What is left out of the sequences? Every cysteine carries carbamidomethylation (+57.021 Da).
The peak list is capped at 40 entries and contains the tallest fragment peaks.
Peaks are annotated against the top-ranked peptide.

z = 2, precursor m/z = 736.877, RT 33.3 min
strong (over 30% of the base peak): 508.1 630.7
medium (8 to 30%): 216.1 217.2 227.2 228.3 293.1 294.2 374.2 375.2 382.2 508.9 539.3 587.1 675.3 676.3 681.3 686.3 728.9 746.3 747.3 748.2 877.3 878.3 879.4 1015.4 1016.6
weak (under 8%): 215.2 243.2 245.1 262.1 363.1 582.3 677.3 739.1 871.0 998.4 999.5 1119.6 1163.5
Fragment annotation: 215.2 -> b2, 245.1 -> y2-NH3, 262.1 -> y2, 294.2 -> b3-H2O, 375.2 -> y3, 508.1 -> y8 2+, 675.3 -> y5, 746.3 -> y6, 877.3 -> y7
Peptide matches:
* LTPFHMAHYISR | firm, 99%
Elemental formula: C68H101N19O16S
Calculated monoisotopic mass: 1471.7394 Da
Matched intensity: 21%
Source protein: NADPH dehydrogenase (namA, P54550)
Taxon: Bacillus subtilis
Measured neutral mass: 1471.739 Da
Order not fixed by the main ion series: L1-T2, P3-F4, H8-Y9, S11-R12

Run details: Taxonomy: Bacillus subtilis subsp. subtilis NCIB 3610 = ATCC 6051 = DSM 10. Conditions of this sample: strain: NCIB 3610; material: pellicle biofilm cells; time: 32 h. Protease used: trypsin. Spectra were acquired by HCD fragmentation. Low-resolution MS/MS; allow 0.5 m/z on fragment masses.